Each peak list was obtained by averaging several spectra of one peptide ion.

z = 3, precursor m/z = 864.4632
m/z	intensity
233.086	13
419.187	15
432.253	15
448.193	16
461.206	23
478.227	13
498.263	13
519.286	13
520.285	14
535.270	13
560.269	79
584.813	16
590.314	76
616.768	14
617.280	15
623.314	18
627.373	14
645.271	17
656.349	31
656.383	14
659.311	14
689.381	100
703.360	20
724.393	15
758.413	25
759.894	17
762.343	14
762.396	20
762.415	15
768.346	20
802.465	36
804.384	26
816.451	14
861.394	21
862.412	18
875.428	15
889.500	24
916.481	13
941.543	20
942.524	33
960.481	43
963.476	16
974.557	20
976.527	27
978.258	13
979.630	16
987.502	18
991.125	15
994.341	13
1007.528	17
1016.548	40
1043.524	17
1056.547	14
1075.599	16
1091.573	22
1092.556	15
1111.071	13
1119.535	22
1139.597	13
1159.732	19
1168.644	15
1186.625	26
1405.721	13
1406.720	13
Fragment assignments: y4+ 432.253, y5+ +S 519.286, y6+ +A 590.314, y7+ +V 689.381, y8+ +L 802.465, y9+ +S 889.500, y10+ +S 976.527, y11+ +D 1091.573, y15+ 1405.721, y15++ 703.360, y16++ +L 759.894, y17++ +L 816.451, y21++ 1016.548, b4+ 461.206, b5+ +V 560.269, b7+ +PF 804.384, b8+ +G 861.394, b9+ +V 960.481, b11+ +LL 1186.625, y21-H2O++ 1007.528, b11-H2O+ 1168.644, internal PFGVLL 627.373, y15+ isotope 1406.720
Best match: LMTDVPFGVLLSGGLDSSLVASVASR 99%
Modified residues: none; Source protein: Asparagine synthetase [glutamine-hydrolyzing] (ASN1, P49094); Order not fixed by the main ion series: L1-D4, P6-F7, S12-L15, V23-R26

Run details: The sample under study is from Zea mays. Fragmentation = CID.